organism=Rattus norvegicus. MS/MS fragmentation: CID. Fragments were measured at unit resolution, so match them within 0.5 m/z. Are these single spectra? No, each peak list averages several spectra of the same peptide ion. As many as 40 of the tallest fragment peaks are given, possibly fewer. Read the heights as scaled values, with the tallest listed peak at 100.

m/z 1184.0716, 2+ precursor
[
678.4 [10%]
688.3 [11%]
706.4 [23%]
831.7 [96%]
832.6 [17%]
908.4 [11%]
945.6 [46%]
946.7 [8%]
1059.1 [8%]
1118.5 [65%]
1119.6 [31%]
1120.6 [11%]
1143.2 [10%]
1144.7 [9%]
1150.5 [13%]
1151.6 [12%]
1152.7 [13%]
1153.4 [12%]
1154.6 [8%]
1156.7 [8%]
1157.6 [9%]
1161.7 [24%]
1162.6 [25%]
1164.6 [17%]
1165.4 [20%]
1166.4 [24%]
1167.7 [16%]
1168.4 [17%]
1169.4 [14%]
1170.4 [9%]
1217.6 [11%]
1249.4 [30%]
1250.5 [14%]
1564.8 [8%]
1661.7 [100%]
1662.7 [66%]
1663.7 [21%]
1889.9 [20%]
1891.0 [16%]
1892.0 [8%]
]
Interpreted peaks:
m/z 678.4: a7
m/z 688.3: b7-H2O or y6-H2O
m/z 706.4: y6 or b7
m/z 831.7: y15++
m/z 908.4: y8
m/z 945.6: y17++
m/z 1059.1: y20++
m/z 1118.5: y10
m/z 1119.6: y10 13C
m/z 1150.5: b11
m/z 1217.6: y11
m/z 1249.4: b12
m/z 1250.5: b12 13C
m/z 1564.8: y14
m/z 1661.7: y15
m/z 1662.7: y15 13C
m/z 1889.9: y17
m/z 1891.0: y17 13C
Potential peptides:
- YSGGLPMPPSYVPIAMSELSDR [90%]
Elemental formula: C105H163N25O33S2
Calculated mass: 2366.1287 Da
Intensity explained: 65%
Bond coverage: 7 of 21
Order not shown by the fragments: Y1-S2, G3-L5, P6-M7, P9-Y11, P13-I14, A15-R22